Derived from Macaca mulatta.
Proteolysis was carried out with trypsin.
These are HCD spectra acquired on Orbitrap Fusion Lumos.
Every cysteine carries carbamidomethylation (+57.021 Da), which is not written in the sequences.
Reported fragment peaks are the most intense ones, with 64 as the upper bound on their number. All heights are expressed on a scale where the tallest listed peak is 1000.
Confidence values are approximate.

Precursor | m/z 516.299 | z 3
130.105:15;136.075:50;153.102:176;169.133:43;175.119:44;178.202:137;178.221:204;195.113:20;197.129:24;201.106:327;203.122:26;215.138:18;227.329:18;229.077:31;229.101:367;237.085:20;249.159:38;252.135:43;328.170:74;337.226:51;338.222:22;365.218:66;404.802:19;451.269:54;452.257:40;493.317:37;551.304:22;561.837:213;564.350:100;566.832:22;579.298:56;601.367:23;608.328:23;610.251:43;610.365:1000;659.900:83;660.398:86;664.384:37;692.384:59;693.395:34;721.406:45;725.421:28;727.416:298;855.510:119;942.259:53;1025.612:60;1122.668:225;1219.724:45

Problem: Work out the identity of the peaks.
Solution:
y10(2+)	610.365
b2	229.101
a2	201.106
y5	727.416
y9	1122.668
y9(2+)	561.837
y6	855.510
y4	564.350
y11(2+)+i	660.398
y11(2+)	659.900
b3	328.170
PPGI internal	365.218
y8	1025.612
b7	692.384
b6	579.298
y3	451.269
imm(Y)	136.075
y10	1219.724
y1	175.119
VP-CO internal	169.133
PPG internal	252.135
PPGIK internal	493.317
a7	664.384
y12(2+)	725.421
VP internal	197.129
a6	551.304
PP internal	195.113

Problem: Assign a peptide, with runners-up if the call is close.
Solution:
1) PMVPPGIKYLYLR [99%]

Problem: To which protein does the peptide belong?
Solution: Lumican (LUM, F6PRP0), residues 62 to 74.

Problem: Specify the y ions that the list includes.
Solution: y1, y3, y4, y5, y6, y8, y9, y10, y11 and y12.